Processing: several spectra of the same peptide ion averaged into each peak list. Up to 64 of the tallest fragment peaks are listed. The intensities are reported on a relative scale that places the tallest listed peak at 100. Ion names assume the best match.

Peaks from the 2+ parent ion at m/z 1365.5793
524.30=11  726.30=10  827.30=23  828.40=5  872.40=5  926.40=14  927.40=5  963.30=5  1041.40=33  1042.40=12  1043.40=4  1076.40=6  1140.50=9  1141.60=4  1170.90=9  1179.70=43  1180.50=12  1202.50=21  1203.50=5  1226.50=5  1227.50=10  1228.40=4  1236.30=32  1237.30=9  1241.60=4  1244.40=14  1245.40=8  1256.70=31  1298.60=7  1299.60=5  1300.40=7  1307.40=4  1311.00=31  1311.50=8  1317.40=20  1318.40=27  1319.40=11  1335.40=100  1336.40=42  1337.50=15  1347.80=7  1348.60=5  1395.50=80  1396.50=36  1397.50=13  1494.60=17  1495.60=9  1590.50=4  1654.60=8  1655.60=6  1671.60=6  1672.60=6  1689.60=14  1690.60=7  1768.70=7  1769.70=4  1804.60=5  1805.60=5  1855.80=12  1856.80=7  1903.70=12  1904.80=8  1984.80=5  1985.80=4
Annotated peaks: y4 at 524.30 | y6 at 726.30 | y7 at 827.30 | y8 at 926.40 | y9 at 1041.40 | y10 at 1140.50 | y11 at 1241.60 | y12 at 1298.60 | y13 at 1395.50 | y14 at 1494.60 | y15 at 1654.60 | y16 at 1768.70 | y17 at 1855.80 | y18 at 1984.80 | y21^2+ at 1179.70 | b9 at 1076.40 | b11 at 1335.40 | b14 at 1590.50 | b15 at 1689.60 | b16 at 1804.60 | b17 at 1903.70 | b11-18 at 1317.40 | b11-17 at 1318.40 | b15-18 at 1671.60 | b10 or y22^2+ at 1236.30 | y7 isotope at 828.40 | y8 isotope at 927.40 | y9 isotope at 1042.40 | y10 isotope at 1141.60 | y12 isotope at 1299.60 | b11-17 isotope at 1319.40 | b11 isotope at 1336.40 | y13 isotope at 1396.50 | y14 isotope at 1495.60 | y15 isotope at 1655.60 | b15 isotope at 1690.60 | y16 isotope at 1769.70 | b16 isotope at 1805.60 | y17 isotope at 1856.80 | b17 isotope at 1904.80 | y18 isotope at 1985.80
Leading candidate: VC(cam)LPFEESNC(cam)VPGTVDVTSDGC(cam)C(cam)K
Probability: 99%
Theoretical neutral mass: 2729.1441 Da
Matched intensity: 74%
Backbone bonds with an ion: 15 of 23
From protein: Mucin-5B (MUC5B, Q98UI9)
Protein positions: 1985-2008
Species: Gallus gallus
Residues the ladder does not order: V1-L3, P4-E6, S19-D20, G21-K24

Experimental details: Sample: Gallus gallus. Precursors were fragmented using CID. Fragments were measured at unit resolution, so match them within 0.5 m/z.